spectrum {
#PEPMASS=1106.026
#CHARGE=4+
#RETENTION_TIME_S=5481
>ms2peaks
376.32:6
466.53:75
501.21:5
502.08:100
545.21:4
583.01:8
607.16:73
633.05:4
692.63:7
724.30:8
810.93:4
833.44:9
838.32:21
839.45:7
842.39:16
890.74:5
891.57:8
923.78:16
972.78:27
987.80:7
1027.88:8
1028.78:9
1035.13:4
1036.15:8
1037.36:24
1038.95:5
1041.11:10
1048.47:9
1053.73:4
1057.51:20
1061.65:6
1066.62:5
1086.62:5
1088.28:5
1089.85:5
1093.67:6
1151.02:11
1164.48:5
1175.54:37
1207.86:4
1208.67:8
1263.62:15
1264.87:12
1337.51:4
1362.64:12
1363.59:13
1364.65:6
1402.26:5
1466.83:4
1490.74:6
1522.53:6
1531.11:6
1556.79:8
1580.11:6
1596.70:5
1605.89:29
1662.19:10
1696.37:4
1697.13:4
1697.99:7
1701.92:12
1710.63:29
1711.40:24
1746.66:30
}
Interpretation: (+229.16)-YMAENPTAGVVQEEEEDNLEYDS(+79.97)DGNPIAPTK(+229.16)K(+229.16) (confident, 98%)
Mods: a TMT 6/10/11-plex tag on the N-terminus, phosphorylation on S23, a TMT 6/10/11-plex tag on K32 and a TMT 6/10/11-plex tag on K33
Chemical formula: C179[13C]12H298N42[15N]3O70PS
Intensity explained: 58%
Bond coverage: 16 of 32
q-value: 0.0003
Taxon: Homo sapiens
Measured neutral mass: 4420.075 Da
Order taken from the database: Y1-E4, P6-G9, E13-D17, Y21-D22, S23-D24, G25-N26, P27-I28, P30-K32
Marked peaks:
376.32 y1
466.53 y4++
502.08 y5++
607.16 y7++
692.63 y9++
833.44 y11++
972.78 y13++
1037.36 y14++
1093.67 y15++
1151.02 y16++
1086.62 y24+++
724.30 b4
838.32 b5
1164.48 b9
1263.62 b10
1362.64 b11
1490.74 b12
1061.65 b17++
1175.54 b19++
1710.63 b28++
923.78 y13-H3PO4++
839.45 b5 iso1

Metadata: Sample species: Homo sapiens. The sample was digested using trypsin. Tandem mass spectra were obtained on Orbitrap Fusion Lumos by means of CID fragmentation. Low-resolution MS/MS; allow 0.5 m/z on fragment masses.